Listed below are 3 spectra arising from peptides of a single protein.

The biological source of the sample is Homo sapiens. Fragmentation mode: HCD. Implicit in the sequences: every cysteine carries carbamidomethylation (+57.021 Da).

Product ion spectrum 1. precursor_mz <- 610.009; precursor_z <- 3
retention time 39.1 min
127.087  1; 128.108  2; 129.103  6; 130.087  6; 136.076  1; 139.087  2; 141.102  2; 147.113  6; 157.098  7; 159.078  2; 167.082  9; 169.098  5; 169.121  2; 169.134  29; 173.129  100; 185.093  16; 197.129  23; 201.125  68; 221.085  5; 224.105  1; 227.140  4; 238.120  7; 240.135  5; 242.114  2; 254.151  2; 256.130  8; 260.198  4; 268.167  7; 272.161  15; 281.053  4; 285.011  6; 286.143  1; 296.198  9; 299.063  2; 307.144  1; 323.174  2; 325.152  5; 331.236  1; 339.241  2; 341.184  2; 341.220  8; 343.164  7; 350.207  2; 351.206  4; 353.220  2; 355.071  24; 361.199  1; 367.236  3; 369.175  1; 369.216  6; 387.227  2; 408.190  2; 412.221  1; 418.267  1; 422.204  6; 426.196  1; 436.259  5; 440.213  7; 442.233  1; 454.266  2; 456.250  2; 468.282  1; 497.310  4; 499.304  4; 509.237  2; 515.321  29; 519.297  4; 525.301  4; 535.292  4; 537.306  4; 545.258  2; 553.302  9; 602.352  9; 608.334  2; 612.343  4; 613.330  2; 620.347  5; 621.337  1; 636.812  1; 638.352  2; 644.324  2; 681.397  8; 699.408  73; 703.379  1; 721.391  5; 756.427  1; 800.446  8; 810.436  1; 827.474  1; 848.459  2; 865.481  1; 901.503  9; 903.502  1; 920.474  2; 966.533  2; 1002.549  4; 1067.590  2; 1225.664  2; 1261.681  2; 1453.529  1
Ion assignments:
* 147.113 = y1 +K
* 260.198 = y2 +I
* 331.236 = y3 +A
* 418.267 = y4 +S
* 515.321 = y5 +P
* 602.352 = y6 +S
* 699.408 = y7 +P
* 350.207 = y7++
* 800.446 = y8 +T
* 901.503 = y9 +T
* 1002.549 = y10 +T
* 1261.681 = y13 +GTT
* 201.125 = b2 +SL
* 272.161 = b3 +A
* 369.216 = b4 +P
* 468.282 = b5 +V
* 129.103 = y1-H2O
* 130.087 = y1-NH3
* 497.310 = y5-H2O
* 681.397 = y7-H2O
* 254.151 = b3-H2O
* 351.206 = b4-H2O
* 173.129 = a2
* 341.220 = a4
* 141.102 = int(AP-CO)
* 157.098 = int(VG)
* 159.078 = int(GT)
* 167.082 = int(PS-H2O)
* 169.098 = int(AP)
* 169.134 = int(PV-CO)
* 185.093 = int(PS)
* 197.129 = int(PV)
* 238.120 = int(PSA-H2O)
* 256.130 = int(PSA)
* 268.167 = int(APV)
* 286.143 = int(TPS)
* 296.198 = int(PVV)
* 343.164 = int(SPSA)
* 353.220 = int(PVVG)
* 367.236 = int(APVV)
* 440.213 = int(PSPSA)
* 454.266 = int(PVVGT)
* 553.302 = int(PSPSAI)
Likeliest peptide: SLAPVVGTTTTTPSPSAIK
Certainty: 99%

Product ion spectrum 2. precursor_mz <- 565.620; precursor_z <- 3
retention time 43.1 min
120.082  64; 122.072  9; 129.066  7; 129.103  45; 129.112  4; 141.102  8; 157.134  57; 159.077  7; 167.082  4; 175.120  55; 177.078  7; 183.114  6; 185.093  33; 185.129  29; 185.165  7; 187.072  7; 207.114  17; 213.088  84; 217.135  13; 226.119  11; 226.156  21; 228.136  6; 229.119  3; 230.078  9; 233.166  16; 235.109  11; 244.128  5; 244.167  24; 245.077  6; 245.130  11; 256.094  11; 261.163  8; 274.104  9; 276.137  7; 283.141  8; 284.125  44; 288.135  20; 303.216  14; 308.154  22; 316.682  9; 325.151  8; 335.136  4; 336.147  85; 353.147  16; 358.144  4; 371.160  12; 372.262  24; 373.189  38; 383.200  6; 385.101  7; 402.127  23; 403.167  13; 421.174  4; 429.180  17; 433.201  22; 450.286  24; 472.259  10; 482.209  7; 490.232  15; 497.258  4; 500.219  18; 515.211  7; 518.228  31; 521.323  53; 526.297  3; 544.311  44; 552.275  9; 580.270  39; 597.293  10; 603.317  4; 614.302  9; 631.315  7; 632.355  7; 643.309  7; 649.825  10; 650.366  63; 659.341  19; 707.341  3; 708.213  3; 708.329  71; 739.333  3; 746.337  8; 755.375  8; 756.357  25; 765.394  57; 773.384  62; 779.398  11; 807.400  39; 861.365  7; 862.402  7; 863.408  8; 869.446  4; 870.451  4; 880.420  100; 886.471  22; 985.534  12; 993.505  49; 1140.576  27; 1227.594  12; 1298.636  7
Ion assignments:
* 175.120 = y1 +R
* 303.216 = y2 +K
* 450.286 = y3 +F
* 521.323 = y4 +A
* 261.163 = y4++
* 650.366 = y5 +E
* 765.394 = y6 +D
* 383.200 = y6++
* 880.420 = y7 +D
* 993.505 = y8 +I
* 497.258 = y8++
* 1140.576 = y9 +F
* 614.302 = y10++ +S
* 1298.636 = y11 +A
* 649.825 = y11++
* 707.341 = y12++ +D
* 185.129 = b2 +IA
* 217.135 = y3-NH3++
* 632.355 = y5-H2O
* 316.682 = y5-H2O++
* 862.402 = y7-H2O
* 157.134 = a2
* 256.094 = int(DAS-H2O)
* 274.104 = int(DAS)
* 284.125 = int(APD)
* 371.160 = int(PDAS)
* 421.174 = int(DASF)
* 518.228 = int(PDASF)
* 631.315 = int(PDASFI)
* 120.082 = immonium F
Likeliest peptide: IAPDASFIDDEAFKR
Certainty: 99%

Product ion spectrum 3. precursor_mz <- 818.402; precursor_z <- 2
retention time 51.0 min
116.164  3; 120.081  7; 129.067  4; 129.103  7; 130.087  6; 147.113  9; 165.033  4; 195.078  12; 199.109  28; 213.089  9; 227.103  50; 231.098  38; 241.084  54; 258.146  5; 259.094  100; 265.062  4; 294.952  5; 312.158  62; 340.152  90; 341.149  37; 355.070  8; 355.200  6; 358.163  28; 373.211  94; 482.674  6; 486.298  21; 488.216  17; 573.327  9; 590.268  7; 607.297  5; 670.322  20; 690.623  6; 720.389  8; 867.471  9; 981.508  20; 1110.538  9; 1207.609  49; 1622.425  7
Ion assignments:
* 147.113 = y1 +K
* 373.211 = y3 +PE
* 486.298 = y4 +L
* 573.327 = y5 +S
* 720.389 = y6 +F
* 867.471 = y7 +F
* 981.508 = y8 +N
* 1207.609 = y10 +PE
* 259.094 = b2 +EE
* 358.163 = b3 +V
* 129.103 = y1-H2O
* 130.087 = y1-NH3
* 258.146 = y2-H2O
* 355.200 = y3-H2O
* 241.084 = b2-H2O
* 340.152 = b3-H2O
* 231.098 = a2
* 199.109 = int(PE-CO)
* 227.103 = int(PE)
* 341.149 = int(PEN)
* 488.216 = int(PENF)
* 120.081 = immonium F
Likeliest peptide: EEVAPENFFSLPEK
Certainty: 99%

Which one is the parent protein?
Proline-rich protein PRCC (PRCC, Q92733).

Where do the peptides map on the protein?
SLAPVVGTTTTTPSPSAIK (228-246), EEVAPENFFSLPEK (269-282), IAPDASFIDDEAFKR (382-396).

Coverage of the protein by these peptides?
Covered: 48 of 491 residues = 10%.